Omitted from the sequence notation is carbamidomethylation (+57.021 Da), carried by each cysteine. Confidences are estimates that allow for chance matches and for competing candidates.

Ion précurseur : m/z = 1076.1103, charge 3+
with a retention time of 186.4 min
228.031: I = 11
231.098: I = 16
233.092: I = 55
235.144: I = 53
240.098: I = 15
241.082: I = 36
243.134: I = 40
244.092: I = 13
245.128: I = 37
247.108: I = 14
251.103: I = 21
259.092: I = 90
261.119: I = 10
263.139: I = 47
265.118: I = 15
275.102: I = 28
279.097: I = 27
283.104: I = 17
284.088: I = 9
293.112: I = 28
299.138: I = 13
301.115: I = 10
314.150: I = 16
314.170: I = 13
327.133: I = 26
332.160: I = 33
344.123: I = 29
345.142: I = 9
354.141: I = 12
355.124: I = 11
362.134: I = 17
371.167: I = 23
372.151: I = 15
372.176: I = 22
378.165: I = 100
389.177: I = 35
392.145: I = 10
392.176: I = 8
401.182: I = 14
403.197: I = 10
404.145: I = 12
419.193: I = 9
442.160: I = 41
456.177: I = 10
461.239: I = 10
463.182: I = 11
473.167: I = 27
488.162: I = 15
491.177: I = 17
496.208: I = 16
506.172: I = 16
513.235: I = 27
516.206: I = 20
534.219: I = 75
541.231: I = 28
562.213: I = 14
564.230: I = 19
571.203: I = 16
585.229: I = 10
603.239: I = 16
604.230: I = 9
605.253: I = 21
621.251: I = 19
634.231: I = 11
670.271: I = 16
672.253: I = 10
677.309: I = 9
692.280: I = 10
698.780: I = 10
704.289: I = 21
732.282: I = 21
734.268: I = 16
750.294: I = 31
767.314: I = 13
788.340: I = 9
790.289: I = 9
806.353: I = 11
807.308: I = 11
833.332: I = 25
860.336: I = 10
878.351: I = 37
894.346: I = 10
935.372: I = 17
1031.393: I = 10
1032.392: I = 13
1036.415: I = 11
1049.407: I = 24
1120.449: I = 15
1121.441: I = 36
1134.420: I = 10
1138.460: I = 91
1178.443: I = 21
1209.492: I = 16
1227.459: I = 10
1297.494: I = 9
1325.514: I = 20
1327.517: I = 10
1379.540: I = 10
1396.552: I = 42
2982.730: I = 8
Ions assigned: 261.12 is y3 +GNA; 389.18 is y4 +Q; 605.25 is y6 +SE; 807.31 is y8 +SD; 894.35 is y9 +S; 1138.46 is y11 +PF; 1209.49 is y12 +A; 263.14 is b2 +VY; 378.17 is b3 +D; 541.23 is b4 +Y; 704.29 is b5 +Y; 833.33 is b6 +E; 1049.41 is b8 +TD; 1178.44 is b9 +E; 1325.51 is b10 +F; 1396.55 is b11 +A; 244.09 is y3-NH3; 371.17 is y4-H2O; 372.15 is y4-NH3; 790.29 is y8-NH3; 1120.45 is y11-H2O; 1121.44 is y11-NH3; 245.13 is b2-H2O; 1031.39 is b8-H2O; 235.14 is a2; 513.24 is a4; 314.15 is internal PFS-H2O; 314.17 is internal AIE; 332.16 is internal PFS; 345.14 is internal SEQ; 372.18 is internal IEE; 392.15 is internal DEF; 403.20 is internal SAPF; 419.19 is internal YSAP; 442.16 is internal YDY; 456.18 is internal YYE; 461.24 is internal EFAI; 463.18 is internal DEFA; 534.22 is internal PFSSD; 571.20 is internal DYYE; 621.25 is internal PFSSDS; 1032.39 is b8-H2O+i
Assignment: VYDYYETDEFAIEEYSAPFSSDSEQGNA (99%)
Theoretical neutral mass: 3225.3098 Da
Mass error: -0.2 ppm
Matched intensity: 51%

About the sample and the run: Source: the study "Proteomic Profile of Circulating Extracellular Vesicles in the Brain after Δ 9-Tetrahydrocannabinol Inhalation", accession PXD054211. This one is from Rattus norvegicus. Sample details: strain: Wistar; material: cerebrospinal fluid extracellular vesicles; extract: size-exclusion EV isolation, RIPA lysis, tryptic digest. Cleavage enzyme: trypsin. These spectra were measured on Q Exactive HF-X.